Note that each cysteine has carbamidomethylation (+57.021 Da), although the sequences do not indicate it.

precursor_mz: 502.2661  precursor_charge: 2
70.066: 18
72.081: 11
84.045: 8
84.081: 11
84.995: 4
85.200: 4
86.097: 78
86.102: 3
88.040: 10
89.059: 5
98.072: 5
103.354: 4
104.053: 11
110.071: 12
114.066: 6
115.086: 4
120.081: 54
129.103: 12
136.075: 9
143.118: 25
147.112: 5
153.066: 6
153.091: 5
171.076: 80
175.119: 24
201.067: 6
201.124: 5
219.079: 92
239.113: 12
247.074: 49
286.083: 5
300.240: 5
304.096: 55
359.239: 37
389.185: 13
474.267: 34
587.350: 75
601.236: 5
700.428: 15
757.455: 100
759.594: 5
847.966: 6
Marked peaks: 175.119 y1 +R; 359.239 y3 +AI; 474.267 y4 +D; 587.350 y5 +L; 700.428 y6 +I; 757.455 y7 +G; 247.074 b2 +DM; 304.096 b3 +G; 286.083 b3-H2O; 88.040 a1; 219.079 a2; 86.097 imm L/I; 104.053 imm M
Best hit: DMGILDAIR
Reliability: 99%
PTMs: none; Molecular formula: C42H74N12O14S; Calculated mass: 1002.5168 Da; Cleavages seen: 6 of 8; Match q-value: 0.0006; Protein: Hydrid cluster protein-associated redox disulfide domain protein (HMP0721_0946, E6MG13); Position in protein: 8-16; Precursor neutral mass: 1002.518 Da

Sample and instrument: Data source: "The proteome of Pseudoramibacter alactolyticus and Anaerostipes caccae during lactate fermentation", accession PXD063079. Species in the dataset: Anaerostipes caccae and Pseudoramibacter alactolyticus. The sample: material: cells; time: mid-exponential phase. Proteolytic enzyme: trypsin. Data were collected with HCD fragmentation on Q Exactive.